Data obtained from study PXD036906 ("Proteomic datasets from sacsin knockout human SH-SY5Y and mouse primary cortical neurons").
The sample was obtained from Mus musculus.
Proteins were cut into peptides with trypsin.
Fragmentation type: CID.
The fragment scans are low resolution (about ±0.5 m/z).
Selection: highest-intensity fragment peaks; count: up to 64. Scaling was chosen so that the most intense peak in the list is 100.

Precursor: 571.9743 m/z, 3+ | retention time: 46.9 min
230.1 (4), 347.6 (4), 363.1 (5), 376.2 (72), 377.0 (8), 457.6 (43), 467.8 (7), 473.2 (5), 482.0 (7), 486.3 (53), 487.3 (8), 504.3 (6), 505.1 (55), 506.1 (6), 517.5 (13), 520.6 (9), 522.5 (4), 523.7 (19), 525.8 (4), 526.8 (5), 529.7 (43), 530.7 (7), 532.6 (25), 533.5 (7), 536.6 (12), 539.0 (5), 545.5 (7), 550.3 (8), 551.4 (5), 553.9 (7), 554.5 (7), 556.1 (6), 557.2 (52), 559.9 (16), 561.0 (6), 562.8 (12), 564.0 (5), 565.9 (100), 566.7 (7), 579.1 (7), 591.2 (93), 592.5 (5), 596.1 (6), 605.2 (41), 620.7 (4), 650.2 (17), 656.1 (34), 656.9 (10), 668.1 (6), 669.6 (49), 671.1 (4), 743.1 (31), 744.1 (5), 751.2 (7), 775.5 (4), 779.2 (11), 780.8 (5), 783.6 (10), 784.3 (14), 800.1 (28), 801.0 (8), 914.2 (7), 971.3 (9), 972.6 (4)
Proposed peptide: (+229.16)-TPEVSGYT(-18.01)YEK(+229.16)
How sure: probable, 85%
Mods: a TMT 6/10/11-plex tag on the N-terminus, dehydration on T8 and a TMT 6/10/11-plex tag on K11
Molecular formula: C73[13C]8H122N14[15N]2O24
Calculated monoisotopic mass: 1712.9027 Da
Error: -0.9 ppm
Cleavages seen: 8 of 10
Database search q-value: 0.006
Protein: Microtubule-associated protein 1B (Map1b, P14873)
Position in protein: 1962-1972
Observed mass: 1712.901 Da
Fragment annotation:
376.2,y1
377.0,y1 iso1
457.6,y5^2
482.0,b7^2
486.3,y6^2
505.1,y2
506.1,y2 iso1
520.6,y7-18^2
523.7,b8^2
529.7,y7^2
539.0,b3-18
557.2,b3
565.9,prec-18^3
579.1,y8^2
605.2,b9^2
650.2,y3-18
656.1,b4
656.9,b4 iso1
668.1,y3
669.6,b10^2
743.1,b5
744.1,b5 iso1
751.2,y4
800.1,b6
801.0,b6 iso1
914.2,y5
971.3,y6